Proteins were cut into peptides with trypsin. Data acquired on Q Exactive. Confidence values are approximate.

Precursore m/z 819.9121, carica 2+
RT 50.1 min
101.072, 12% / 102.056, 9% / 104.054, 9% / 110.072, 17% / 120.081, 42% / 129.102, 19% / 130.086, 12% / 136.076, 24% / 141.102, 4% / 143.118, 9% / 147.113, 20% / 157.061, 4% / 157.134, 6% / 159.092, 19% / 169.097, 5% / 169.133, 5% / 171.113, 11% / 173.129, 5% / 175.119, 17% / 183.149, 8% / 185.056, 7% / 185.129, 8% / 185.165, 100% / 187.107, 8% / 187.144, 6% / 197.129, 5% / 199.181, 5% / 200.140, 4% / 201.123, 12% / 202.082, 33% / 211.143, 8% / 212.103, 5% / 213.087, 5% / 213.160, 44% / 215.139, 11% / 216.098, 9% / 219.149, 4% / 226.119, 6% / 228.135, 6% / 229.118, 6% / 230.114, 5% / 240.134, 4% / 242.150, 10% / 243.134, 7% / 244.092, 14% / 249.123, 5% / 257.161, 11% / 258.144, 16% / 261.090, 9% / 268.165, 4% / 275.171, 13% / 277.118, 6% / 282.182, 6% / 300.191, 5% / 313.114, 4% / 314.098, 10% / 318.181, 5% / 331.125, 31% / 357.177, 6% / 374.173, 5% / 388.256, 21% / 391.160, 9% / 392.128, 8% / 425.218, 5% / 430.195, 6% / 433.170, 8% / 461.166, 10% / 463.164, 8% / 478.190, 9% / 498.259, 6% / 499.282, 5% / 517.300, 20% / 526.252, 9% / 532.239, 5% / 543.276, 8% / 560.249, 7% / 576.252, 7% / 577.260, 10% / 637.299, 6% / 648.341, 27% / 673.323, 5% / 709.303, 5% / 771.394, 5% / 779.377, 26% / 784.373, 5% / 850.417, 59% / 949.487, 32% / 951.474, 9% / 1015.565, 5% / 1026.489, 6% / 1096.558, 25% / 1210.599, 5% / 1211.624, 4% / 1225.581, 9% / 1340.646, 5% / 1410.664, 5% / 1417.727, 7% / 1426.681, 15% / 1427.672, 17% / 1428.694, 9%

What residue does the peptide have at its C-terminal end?
That is lysine (K).

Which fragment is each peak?
147.113: y1 +K, 275.171: y2 +Q, 388.256: y3 +L, 517.300: y4 +E, 648.341: y5 +M, 779.377: y6 +M, 850.417: y7 +A, 949.487: y8 +V, 1096.558: y9 +F, 1225.581: y10 +E, 1426.681: y12 +SN, 213.160: b2 +LV, 300.191: b3 +S, 543.276: b5 +NE, 129.102: y1-H2O, 130.086: y1-NH3, 257.161: y2-H2O, 258.144: y2-NH3, 499.282: y4-H2O, 282.182: b3-H2O, 526.252: b5-NH3, 673.323: b6-NH3, 771.394: b7-H2O, 185.165: a2, 143.118: internal-VA-CO, 169.097: internal-VS-H2O, 171.113: internal-VA, 187.107: internal-VS, 202.082: internal-SN, 215.139: internal-EL-CO, 216.098: internal-NE-CO, 242.150: internal-LQ, 243.134: internal-EL, 244.092: internal-NE, 249.123: internal-EF-CO, 261.090: internal-ME, 277.118: internal-EF, 313.114: internal-SNE-H2O, 318.181: internal-FVA, 331.125: internal-SNE, 374.173: internal-MEL, 391.160: internal-NEF, 430.195: internal-VSNE, 478.190: internal-SNEF, 101.072: imm Q, 102.056: imm E, 104.054: imm M, 120.081: imm F

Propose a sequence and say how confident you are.
LVSNEFVAMMELQK
Probability: 90%
Other contenders: none

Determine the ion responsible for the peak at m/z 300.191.
The annotation at m/z 300.191 is b3, which stands for the first 3 residues (LVS), charge 1+.